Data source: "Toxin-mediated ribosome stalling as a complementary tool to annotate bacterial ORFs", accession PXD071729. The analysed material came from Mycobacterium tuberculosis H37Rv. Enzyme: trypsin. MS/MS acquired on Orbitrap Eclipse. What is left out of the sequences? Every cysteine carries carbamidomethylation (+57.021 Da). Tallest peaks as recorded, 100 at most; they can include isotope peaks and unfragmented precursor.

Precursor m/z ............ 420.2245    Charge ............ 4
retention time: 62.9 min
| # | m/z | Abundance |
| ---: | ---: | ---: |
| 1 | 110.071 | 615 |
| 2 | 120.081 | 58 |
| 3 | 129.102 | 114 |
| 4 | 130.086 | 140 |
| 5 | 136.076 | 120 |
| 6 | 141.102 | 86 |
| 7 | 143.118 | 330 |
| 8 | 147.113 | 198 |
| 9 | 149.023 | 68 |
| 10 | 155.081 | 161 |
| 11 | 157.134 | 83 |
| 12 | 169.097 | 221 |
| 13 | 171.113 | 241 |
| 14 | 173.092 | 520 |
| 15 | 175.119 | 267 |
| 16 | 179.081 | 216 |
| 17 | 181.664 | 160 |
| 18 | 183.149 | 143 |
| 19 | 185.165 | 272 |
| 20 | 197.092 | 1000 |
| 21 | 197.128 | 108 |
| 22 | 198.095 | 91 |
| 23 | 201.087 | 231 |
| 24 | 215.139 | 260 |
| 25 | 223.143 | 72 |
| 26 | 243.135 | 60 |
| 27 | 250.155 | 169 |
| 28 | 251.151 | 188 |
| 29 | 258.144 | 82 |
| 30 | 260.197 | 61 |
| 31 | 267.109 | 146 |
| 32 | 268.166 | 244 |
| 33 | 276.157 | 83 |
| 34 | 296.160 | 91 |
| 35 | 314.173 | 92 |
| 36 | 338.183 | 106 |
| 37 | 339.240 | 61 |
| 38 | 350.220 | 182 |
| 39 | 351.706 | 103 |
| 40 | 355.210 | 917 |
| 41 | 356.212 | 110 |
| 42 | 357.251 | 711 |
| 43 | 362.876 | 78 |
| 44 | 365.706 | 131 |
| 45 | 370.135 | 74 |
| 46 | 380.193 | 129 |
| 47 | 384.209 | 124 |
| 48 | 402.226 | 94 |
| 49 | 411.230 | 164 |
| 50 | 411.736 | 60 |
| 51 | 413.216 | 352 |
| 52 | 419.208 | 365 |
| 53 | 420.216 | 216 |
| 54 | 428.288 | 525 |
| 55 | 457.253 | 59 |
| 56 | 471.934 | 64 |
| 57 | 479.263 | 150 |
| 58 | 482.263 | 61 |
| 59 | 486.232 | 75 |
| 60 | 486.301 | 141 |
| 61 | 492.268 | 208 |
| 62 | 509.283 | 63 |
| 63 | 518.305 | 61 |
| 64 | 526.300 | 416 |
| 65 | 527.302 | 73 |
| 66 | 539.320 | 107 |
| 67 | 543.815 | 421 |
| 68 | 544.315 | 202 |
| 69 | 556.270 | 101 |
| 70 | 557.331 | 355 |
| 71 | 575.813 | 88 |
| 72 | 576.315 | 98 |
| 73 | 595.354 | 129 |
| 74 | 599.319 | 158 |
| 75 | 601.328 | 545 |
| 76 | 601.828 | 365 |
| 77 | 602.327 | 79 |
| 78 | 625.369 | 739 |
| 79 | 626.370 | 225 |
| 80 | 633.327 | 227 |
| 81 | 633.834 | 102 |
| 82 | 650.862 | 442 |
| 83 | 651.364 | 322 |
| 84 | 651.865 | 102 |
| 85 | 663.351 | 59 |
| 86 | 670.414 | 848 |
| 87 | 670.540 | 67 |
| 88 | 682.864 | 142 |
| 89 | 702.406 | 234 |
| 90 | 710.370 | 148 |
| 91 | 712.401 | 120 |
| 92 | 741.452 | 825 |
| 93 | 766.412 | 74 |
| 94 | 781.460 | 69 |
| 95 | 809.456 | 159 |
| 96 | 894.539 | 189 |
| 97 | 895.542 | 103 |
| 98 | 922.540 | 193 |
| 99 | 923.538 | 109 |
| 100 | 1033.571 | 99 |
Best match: AELVDDRIPLHPM(+15.99)R [probable]
Formula: C72H120N22O22S | Bond coverage: 8 of 13 | Organism: Mycobacterium tuberculosis | Neutral mass: 1676.869 Da
Ion assignments:
imm. H: 110.071
a(2): 173.092
y(1): 175.119
b(2): 201.087
b(3)-18: 296.160
b(3): 314.173
y(3)-64: 355.210
y(3)-64 13C: 356.212
y(9)(3+): 384.209
y(8)-64(2+): 486.301
y(4)-64: 492.268
y(8)(2+): 518.305
y(9)-64(2+): 543.815
y(9)-64(2+) 13C: 544.315
y(4): 556.270
y(9)(2+): 575.813
y(9)(2+) 13C: 576.315
y(10)-64(2+): 601.328
y(10)-64(2+) 13C: 601.828
y(10)-64(2+) 13C2: 602.327
y(10)(2+): 633.327
y(10)(2+) 13C: 633.834
y(11)-64(2+): 650.862
y(11)-64(2+) 13C: 651.364
y(11)-64(2+) 13C2: 651.865
y(11)(2+): 682.864
y(6)-64: 702.406
y(6): 766.412
Another precursor seems to contribute: VALEAPLK (2+, m/z 420.76): y(1) 147.113, b(2) 171.113, y(2) 260.197, y(3) 357.251, y(4) 428.288, y(5) 557.331, y(6) 670.414, y(7) 741.452